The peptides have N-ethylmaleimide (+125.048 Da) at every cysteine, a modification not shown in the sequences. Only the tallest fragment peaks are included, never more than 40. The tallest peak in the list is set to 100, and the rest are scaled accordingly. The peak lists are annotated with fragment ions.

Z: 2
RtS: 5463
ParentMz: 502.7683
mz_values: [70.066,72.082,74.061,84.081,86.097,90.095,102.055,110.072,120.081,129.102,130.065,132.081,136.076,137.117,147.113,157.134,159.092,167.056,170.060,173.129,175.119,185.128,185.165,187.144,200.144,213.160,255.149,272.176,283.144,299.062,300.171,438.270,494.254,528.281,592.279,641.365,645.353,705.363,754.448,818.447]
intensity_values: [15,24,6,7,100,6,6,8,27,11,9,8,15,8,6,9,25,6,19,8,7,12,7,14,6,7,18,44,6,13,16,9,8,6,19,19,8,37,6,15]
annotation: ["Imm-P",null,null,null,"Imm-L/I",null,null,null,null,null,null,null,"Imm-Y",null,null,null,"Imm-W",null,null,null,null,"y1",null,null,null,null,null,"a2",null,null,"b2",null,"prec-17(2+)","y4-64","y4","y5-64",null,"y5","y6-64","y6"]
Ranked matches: {"WLIYM[Oxidation]PR[Label:13C(6)15N(4)]": "almost certain, 99%"}
Mods: oxidation on M5 and a heavy SILAC label on R7
Elemental formula: C42[13C]6H71N7[15N]4O10S
Calculated mass: 1003.5189 Da
Mass error: +3.2 ppm
Explained intensity: 56%
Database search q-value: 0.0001
Order taken from the database: Y4-P6

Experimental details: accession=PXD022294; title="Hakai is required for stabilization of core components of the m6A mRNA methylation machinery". Material from Drosophila melanogaster was analysed. Experimental condition: strain: S2R+; material: cells; silac mix: Hakai knockdown (heavy) vs lacZ control knockdown (light), forward. The protease here was trypsin. The mass spectrometer used was Q Exactive Plus, with HCD as the fragmentation method.